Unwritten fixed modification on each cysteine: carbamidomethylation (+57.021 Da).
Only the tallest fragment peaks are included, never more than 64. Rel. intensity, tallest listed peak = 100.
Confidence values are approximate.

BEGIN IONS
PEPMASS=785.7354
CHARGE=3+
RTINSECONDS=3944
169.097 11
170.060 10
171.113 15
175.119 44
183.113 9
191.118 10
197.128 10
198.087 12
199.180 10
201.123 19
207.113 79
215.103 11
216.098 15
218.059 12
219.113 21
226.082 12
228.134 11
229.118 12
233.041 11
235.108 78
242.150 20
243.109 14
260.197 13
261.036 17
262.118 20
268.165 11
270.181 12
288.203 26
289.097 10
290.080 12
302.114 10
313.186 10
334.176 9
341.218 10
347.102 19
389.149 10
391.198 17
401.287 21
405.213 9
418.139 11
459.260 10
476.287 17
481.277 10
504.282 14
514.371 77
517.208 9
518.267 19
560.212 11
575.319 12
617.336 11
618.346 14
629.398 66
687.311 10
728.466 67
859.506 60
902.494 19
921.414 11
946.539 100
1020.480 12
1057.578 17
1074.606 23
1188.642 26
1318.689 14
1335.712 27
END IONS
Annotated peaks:
175.12 → y1 +R
288.20 → y2 +L
401.29 → y3 +L
514.37 → y4 +L
629.40 → y5 +D
728.47 → y6 +V
859.51 → y7 +M
946.54 → y8 +S
1074.61 → y9 +Q
1188.64 → y10 +N
1335.71 → y11 +F
235.11 → b2 +AY
334.18 → b3 +V
391.20 → b4 +G
504.28 → b5 +L
575.32 → b6 +A
921.41 → b9 +GCE
1020.48 → b10 +V
1057.58 → y9-NH3
1318.69 → y11-NH3
207.11 → a2
476.29 → a5
171.11 → int(GL)
198.09 → int(QS-H2O)
201.12 → int(EV-CO)
215.10 → int(VD)
216.10 → int(QS)
218.06 → int(GC)
229.12 → int(EV)
242.15 → int(GLA)
243.11 → int(NQ)
262.12 → int(FN)
270.18 → int(VGL)
289.10 → int(AGC)
290.08 → int(CE)
341.22 → int(VGLA)
347.10 → int(GCE)
389.15 → int(CEV)
418.14 → int(AGCE)
Proposed peptides: {"AYVGLAGCEVFNQSMVDLLLR": "99%"}
Modifications: only the fixed ones | Chemical formula: C104H167N27O31S2 | Error: +3.4 ppm | Intensity explained: 78% | Bonds covered: 17 of 20

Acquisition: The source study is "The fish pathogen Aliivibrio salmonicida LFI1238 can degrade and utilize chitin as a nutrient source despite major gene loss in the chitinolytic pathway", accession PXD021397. The specimen is from Aliivibrio salmonicida LFI1238. Experimental condition: strain: LFI1238; medium: minimal medium with 1% beta-chitin as sole carbon source; time: mid-exponential phase. The proteins underwent trypsin digestion. Spectra from Q Exactive, fragmentation method HCD.